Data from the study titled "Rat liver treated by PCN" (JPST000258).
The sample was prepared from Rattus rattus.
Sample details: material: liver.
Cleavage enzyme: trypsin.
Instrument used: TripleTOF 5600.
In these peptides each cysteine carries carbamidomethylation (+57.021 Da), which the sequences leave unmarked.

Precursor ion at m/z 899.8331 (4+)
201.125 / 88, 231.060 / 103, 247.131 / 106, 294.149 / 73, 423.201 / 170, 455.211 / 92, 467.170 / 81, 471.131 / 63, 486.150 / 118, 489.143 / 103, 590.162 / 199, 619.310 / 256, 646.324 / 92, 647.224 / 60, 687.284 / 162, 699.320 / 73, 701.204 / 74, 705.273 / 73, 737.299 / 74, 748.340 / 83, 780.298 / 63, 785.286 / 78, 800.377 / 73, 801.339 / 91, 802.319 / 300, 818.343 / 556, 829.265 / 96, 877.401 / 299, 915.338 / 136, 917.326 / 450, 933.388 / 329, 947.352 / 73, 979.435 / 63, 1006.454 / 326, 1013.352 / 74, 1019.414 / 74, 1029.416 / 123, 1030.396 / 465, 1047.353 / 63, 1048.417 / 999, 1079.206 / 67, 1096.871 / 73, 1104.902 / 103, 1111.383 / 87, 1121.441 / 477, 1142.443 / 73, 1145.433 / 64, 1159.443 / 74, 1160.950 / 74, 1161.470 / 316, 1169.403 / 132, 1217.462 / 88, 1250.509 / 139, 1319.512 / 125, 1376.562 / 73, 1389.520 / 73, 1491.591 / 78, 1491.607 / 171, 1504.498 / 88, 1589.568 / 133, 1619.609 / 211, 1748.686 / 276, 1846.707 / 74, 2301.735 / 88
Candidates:
#1 DLGHPVEEEDES[Phospho]GDQEDDDDELDDGDRDQDI (high)
Mods: phosphorylation on S12
Error: +0.2 ppm
Intensity explained: 45%
Protein: General vesicular transport factor p115 (Uso1, P41542)
Location: 929-959
Observed mass: 3595.303 Da
Order not shown by the fragments: D1-H4, P5-V6, D10-E11, S12-D14, Q15-L22, D24-D26, R27-Q29, D30-I31
Peak labels: 201.125 is a2 | 231.060 is internal-DD | 247.131 is y2 | 423.201 is b4 | 455.211 is internal-PVEE | 619.310 is b6 | 646.324 is y5 | 801.339 is y7-NH3 | 877.401 is b8 | 915.338 is b16-NH3²⁺ | 933.388 is y8 | 1006.454 is b9 | 1030.396 is y9-H2O | 1048.417 is y9 | 1104.902 is b20-H3PO4²⁺ | 1169.403 is b21-H3PO4²⁺ | 1250.509 is b11 | 1376.562 is b13-H3PO4 | 1491.591 is b14-H3PO4 | 1589.568 is b14 | 1748.686 is b16-H3PO4